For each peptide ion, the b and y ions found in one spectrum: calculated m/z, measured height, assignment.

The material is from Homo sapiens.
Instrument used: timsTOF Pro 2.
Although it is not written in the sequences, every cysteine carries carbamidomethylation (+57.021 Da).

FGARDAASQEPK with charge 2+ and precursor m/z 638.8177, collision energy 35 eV
- 244.166/9999 "y2"
- 276.134/9193 "b3"
- 373.208/7172 "y3"
- 618.299/6767 "b6"
- 1129.560/6264 "y11"
- 659.336/6059 "y6"
- 730.373/5961 "y7"
- 845.400/5454 "y8"
- 588.299/3940 "y5"

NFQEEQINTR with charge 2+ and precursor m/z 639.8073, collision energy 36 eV
- 631.352/9999 "y5"
- 889.437/9799 "y7"
- 519.220/6201 "b4"
- 1017.496/5268 "y8"
- 648.262/5068 "b5"
- 503.294/5000 "y4"
- 390.177/4399 "b3"
- 390.210/3532 "y3"
- 276.167/2467 "y2"
- 760.395/1733 "y6"

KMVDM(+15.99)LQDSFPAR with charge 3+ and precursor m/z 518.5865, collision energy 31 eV
- 692.336/9999 "y6"
- 621.273/9193 "b5"
- 577.309/9130 "y5"
- 489.225/6894 "b8 2+"
- 343.209/6708 "y3"
- 474.238/6459 "b4"
- 820.395/5590 "y7"
- 490.277/5527 "y4"
- 311.140/5029 "b5 2+"
- 606.275/4472 "b10 2+"
- 1064.475/3230 "b9"
- 1211.543/3230 "b10"
- 359.211/3166 "b3"
- 1195.541/2361 "y10"
- 734.358/2049 "b6"
- 862.416/1925 "b7"
- 933.479/1677 "y8"
- 246.156/1366 "y2"

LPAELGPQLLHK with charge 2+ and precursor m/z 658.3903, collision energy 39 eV
- 905.557/9999 "y8"
- 1034.599/9999 "y9"
- 792.473/7787 "y7"
- 735.451/6640 "y6"
- 806.441/6230 "b8"
- 1105.636/5981 "y10"
- 510.340/5903 "y4"
- 1202.689/5576 "y11"
- 411.224/3278 "b4"
- 919.525/2541 "b9"
- 581.329/984 "b6"
- 284.172/901 "y2"